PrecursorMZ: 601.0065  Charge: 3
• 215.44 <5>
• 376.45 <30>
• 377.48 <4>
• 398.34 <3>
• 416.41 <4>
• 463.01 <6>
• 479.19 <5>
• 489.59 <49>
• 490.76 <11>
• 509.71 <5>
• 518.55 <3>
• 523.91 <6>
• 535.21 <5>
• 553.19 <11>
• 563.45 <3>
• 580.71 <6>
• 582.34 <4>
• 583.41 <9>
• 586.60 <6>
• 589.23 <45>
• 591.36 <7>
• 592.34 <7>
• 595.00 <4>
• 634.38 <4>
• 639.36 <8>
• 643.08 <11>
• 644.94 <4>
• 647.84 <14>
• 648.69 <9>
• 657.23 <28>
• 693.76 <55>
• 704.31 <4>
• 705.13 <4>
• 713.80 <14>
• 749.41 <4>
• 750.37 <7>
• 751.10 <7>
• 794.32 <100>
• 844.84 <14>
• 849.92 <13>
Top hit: LTSNPLASHDYILK(tmt) (confidence 0.99)
Modifications: a TMT 6/10/11-plex tag on K14 | Formula: C79[13C]4H134N19[15N]O24 | Precursor error: -0.4 ppm | Bonds covered: 8 of 13 | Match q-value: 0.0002 | From protein: Endoplasmic reticulum-Golgi intermediate compartment protein 1 (Ergic1, Q9DC16) | Protein positions: 177-190 | Measured neutral mass: 1799.998 Da | Order not fixed by the main ion series: L6-A7, S8-I12
Fragment annotation: 376.45: y1 | 489.59: y2 | 553.19: y7^2 | 644.94: y9^2 | 693.76: y10^2 | 750.37: y11^2 | 794.32: y12^2 | 844.84: y13^2 | 657.23: b12^2 | 713.80: b13^2 | 647.84: b12-H2O^2 | 377.48: y1 13C | 490.76: y2 13C

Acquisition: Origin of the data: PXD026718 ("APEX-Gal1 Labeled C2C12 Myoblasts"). Taxonomy: Mus musculus. The study looks for cell-surface interaction partners of the glycan binding protein galectin-1 in mouse myoblasts, since these interactions influence myogenic differentiation. A proximity labeling (APEX) galectin-1 construct biotinylated nearby proteins, which were enriched on streptavidin and quantified by TMT-multiplexed LC-MS/MS. Experimental condition: strain: C2C12; material: myoblast cells; treatment: APEX-galectin-1 proximity labeling; extract: streptavidin enrichment of biotinylated proteins. Digest: trypsin. These are CID spectra acquired on Orbitrap Fusion. Fragment masses are of low resolution, good to about 0.5 m/z.